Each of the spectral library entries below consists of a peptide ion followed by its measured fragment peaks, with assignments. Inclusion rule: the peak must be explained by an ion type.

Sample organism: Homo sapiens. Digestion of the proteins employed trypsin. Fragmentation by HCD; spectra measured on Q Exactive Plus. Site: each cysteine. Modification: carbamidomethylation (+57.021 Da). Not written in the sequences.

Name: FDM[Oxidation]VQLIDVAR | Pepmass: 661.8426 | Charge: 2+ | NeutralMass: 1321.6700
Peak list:
Mz 120.0810 ab 100.0 id imm(F); Mz 175.1184 ab 72.6 id y1; Mz 263.1015 ab 11.6 id b2;
Mz 345.2231 ab 12.9 id y3; Mz 460.2484 ab 11.5 id y4; Mz 686.4201 ab 16.4 id y6;
Mz 814.4717 ab 22.7 id y7; Mz 913.5421 ab 13.5 id y8
$$$$
Confidence: high